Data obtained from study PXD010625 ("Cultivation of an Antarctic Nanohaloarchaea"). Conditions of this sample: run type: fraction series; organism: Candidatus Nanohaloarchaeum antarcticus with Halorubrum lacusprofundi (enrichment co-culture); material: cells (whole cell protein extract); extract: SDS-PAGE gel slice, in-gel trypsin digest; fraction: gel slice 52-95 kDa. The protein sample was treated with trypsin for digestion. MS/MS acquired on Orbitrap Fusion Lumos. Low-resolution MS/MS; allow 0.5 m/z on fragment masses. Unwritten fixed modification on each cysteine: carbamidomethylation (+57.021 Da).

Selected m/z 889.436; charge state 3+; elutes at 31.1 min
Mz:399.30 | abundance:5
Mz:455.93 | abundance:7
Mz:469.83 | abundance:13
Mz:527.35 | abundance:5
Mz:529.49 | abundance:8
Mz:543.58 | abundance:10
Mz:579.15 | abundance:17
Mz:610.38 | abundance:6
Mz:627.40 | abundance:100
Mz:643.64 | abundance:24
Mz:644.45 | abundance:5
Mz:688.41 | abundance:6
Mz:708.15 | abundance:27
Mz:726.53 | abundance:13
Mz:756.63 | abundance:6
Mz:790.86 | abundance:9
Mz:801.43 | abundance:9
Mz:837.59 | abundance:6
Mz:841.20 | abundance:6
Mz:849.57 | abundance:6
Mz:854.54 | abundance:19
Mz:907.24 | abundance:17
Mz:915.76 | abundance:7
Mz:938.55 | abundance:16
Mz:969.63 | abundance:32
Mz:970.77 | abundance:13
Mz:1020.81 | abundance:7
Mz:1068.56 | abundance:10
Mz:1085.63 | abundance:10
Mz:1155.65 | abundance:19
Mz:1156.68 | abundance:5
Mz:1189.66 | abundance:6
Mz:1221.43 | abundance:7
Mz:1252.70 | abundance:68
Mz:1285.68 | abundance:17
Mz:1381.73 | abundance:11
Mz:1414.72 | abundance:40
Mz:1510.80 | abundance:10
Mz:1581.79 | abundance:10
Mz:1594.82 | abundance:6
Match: AGPPIHDLHFAEEPSVDQVPGPNSR [0.99]
Modifications: none
Molecular formula: C117H176N34O38
Matched intensity: 89%
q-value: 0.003
Observed mass: 2665.286 Da
Fragment matches: 627.40: y6; 726.53: y7 +V; 854.54: y8 +Q; 969.63: y9 +D; 1068.56: y10 +V; 1155.65: y11 +S; 1252.70: y12 +P; 1381.73: y13 +E; 1510.80: y14 +E; 1581.79: y15 +A; 1221.43: y22²⁺; 688.41: b7; 801.43: b8 +L; 938.55: b9 +H; 469.83: b9²⁺; 1085.63: b10 +F; 543.58: b10²⁺; 1156.68: b11 +A; 579.15: b11²⁺; 1285.68: b12 +E; 643.64: b12²⁺; 1414.72: b13 +E; 708.15: b13²⁺; 756.63: b14²⁺ +P; 849.57: b16²⁺ +SV; 907.24: b17²⁺ +D; 1020.81: b19²⁺ +QV; 610.38: y6-NH3; 837.59: y8-NH3; 970.77: y9 isotope